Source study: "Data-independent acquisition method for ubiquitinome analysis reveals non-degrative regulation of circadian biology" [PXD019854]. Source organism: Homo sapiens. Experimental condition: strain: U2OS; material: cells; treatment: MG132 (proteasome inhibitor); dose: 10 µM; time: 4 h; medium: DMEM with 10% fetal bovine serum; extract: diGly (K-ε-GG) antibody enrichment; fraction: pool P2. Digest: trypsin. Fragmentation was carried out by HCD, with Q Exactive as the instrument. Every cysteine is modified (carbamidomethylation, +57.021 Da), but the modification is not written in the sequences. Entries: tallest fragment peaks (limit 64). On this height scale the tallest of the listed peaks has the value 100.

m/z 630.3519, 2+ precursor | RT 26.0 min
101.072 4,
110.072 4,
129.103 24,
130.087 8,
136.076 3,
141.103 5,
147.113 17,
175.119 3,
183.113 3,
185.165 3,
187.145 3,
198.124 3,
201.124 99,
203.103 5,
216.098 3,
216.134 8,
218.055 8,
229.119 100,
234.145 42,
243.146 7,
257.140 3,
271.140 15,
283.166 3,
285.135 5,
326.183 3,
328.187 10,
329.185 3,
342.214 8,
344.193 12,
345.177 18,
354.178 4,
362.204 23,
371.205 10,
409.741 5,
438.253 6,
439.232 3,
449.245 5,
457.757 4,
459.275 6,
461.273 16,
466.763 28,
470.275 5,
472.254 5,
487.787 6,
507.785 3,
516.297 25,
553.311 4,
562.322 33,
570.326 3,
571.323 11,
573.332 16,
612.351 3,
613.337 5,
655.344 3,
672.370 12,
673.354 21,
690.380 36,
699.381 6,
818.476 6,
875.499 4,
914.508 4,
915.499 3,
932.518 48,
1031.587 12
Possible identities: {"DLVK[+114.0429]QTVQSK": "high"}
Precursor error: +0.9 ppm | Share of listed intensity explained: 81% | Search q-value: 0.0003 | Source protein: Baculoviral IAP repeat-containing protein 2 (BIRC2, Q13490) | Precursor neutral mass: 1258.689 Da | Stretches of unproven order: D1-L2
Matched peaks:
imm. Q 101.072
y(1)-H2O 129.103
y(1)-NH3 130.087
y(1) 147.113
a(2) 201.124
internal-QS 216.098
y(2)-H2O 216.134
b(2) 229.119
y(2) 234.145
b(3) 328.187
internal-QTV 329.185
internal-VK[+114.0429] 342.214
y(3)-H2O 344.193
y(3)-NH3 345.177
y(3) 362.204
internal-K[+114.0429]Q 371.205
y(7)-H2O^2 457.757
y(4) 461.273
y(7)^2 466.763
internal-VK[+114.0429]Q 470.275
internal-K[+114.0429]QT 472.254
y(8)-NH3^2 507.785
y(8)^2 516.297
y(5) 562.322
b(4) 570.326
internal-VK[+114.0429]QT 571.323
y(6)-H2O 672.370
y(6)-NH3 673.354
y(6) 690.380
y(7)-H2O 914.508
y(7)-NH3 915.499
y(7) 932.518
y(8) 1031.587